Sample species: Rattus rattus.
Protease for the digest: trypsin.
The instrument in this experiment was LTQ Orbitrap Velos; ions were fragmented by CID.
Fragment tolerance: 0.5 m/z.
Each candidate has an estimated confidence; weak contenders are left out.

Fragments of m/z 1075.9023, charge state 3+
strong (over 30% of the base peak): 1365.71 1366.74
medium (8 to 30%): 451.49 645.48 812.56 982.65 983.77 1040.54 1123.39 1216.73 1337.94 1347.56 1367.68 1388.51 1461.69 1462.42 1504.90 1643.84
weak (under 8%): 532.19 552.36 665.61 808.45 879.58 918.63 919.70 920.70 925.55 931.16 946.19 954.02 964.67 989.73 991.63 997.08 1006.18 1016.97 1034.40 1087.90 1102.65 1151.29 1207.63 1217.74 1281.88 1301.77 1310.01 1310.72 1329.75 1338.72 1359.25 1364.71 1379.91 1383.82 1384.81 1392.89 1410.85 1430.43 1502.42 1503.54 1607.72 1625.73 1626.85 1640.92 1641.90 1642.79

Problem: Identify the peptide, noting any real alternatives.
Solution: [iTRAQ8plex]-TVDGM[Oxidation]QQEGVPYTGILYAGIM[Oxidation]LTK[iTRAQ8plex] [0.99]

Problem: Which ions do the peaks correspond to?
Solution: 1365.71 [b10], 1366.74 [b10 13C], 982.65 [y6], 1388.51 [b23(2+)], 451.49 [y1], 983.77 [y6 13C], 812.56 [y4], 1337.94 [b22(2+)], 1216.73 [y8], 1217.74 [y8 13C], 1207.63 [b20(2+)], 1625.73 [b12], 1410.85 [y23(2+)], 925.55 [y5], 552.36 [y2], 931.16 [y14(2+)], 1329.75 [y9], 964.67 [y6-H2O], 1626.85 [b12 13C], 1151.29 [b19(2+)]

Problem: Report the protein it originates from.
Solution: Trifunctional purine biosynthetic protein adenosine-3 (Gart, A6JLG8, Rattus norvegicus), residues 258 to 281.

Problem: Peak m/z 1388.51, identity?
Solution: Peak at m/z 1388.51, assigned b23(2+): the first 23 residues (TVDGMQQEGVPYTGILYAGIMLT), charge 2+.

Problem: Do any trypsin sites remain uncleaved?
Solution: No missed sites.

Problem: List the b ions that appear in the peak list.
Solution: b10, b12, b19, b20, b22 and b23.